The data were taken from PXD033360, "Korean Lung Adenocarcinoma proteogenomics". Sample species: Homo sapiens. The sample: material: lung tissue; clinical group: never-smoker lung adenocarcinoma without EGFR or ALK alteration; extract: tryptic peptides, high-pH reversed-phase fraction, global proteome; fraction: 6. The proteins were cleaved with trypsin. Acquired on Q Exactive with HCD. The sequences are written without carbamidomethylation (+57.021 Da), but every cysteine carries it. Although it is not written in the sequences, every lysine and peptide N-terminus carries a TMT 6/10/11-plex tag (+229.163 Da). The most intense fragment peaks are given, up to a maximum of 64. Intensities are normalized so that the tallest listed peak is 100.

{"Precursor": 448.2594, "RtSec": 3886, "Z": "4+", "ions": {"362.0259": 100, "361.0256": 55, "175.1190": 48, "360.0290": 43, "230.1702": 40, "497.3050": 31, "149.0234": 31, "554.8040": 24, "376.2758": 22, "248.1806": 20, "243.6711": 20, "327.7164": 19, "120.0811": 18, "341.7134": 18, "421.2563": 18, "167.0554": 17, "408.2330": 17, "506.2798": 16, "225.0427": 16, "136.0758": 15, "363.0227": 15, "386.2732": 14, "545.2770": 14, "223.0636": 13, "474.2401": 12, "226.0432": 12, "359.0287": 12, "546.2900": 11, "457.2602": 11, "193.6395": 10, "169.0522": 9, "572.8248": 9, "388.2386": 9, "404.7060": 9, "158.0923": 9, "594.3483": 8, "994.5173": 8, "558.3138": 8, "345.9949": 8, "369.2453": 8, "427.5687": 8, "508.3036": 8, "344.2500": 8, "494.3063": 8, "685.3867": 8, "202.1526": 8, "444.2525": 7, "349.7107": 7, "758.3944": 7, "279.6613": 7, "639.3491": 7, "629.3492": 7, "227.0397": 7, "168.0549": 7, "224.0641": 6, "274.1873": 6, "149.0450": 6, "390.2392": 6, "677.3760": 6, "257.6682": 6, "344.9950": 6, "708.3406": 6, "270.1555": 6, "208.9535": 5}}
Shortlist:
  RQPAPPREAHFVR, 99%
Formula: C77[13C]4H129N26[15N]O19 | Monoisotopic mass: 1789.0063 Da | Matched intensity: 36% | From protein: Large ribosomal subunit protein eL21 (RPL21, P46778) | Residues: 130-142 | Taxon: Homo sapiens | Residues whose order the peaks leave open: P3-A4, P6-R7
Matched peaks:
175.1190: y1
230.1702: intact tag
497.3050: b2-NH3
554.8040: y9^2+
120.0811: imm. F
341.7134: b4^2+
421.2563: y3
506.2798: y8^2+
386.2732: b1
546.2900: y9-NH3^2+
457.2602: b10^3+
193.6395: b1^2+
572.8248: b8-NH3^2+
158.0923: y1-NH3
994.5173: y8-NH3
558.3138: y4
508.3036: b7-NH3^2+
685.3867: b10^2+
758.3944: y6
279.6613: y4^2+
629.3492: y5
274.1873: y2
390.2392: b5^2+
257.6682: b2^2+